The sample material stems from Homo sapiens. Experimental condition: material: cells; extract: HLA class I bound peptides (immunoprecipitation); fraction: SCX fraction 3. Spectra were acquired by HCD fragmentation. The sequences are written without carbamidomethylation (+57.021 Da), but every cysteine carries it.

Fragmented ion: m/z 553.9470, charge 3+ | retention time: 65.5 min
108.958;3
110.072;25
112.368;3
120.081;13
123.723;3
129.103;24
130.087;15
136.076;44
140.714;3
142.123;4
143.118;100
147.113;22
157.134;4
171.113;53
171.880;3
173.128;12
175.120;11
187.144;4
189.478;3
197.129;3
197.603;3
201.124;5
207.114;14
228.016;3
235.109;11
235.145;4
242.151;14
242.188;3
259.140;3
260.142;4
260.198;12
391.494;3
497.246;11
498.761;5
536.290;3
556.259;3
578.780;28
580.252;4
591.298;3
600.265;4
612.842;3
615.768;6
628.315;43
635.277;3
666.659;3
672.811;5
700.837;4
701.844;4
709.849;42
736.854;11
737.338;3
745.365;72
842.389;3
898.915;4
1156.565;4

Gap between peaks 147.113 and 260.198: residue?
The distance between the peaks is 113.085, which fits the residue mass of leucine or isoleucine (L/I), 113.084.

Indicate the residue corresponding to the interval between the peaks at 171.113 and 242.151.
Difference 71.038, in line with alanine (A) (residue mass 71.037).

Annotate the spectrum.
110.072 Imm-H
129.103 y1-H2O
130.087 y1-NH3
136.076 Imm-Y
143.118 a2
147.113 y1
171.113 b2
207.114 int AY-CO
235.109 int AY
242.151 b3
242.188 y2-H2O
260.198 y2
497.246 y12^3
498.761 y8^2
578.780 y9^2
628.315 y10^2
700.837 y11-H2O^2
709.849 y11^2
736.854 y12-NH3^2
745.365 y12^2
1156.565 y9

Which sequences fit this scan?
GLAYVCHQRGEELK
Confidence in the match: 0.99
Other possibilities: n/a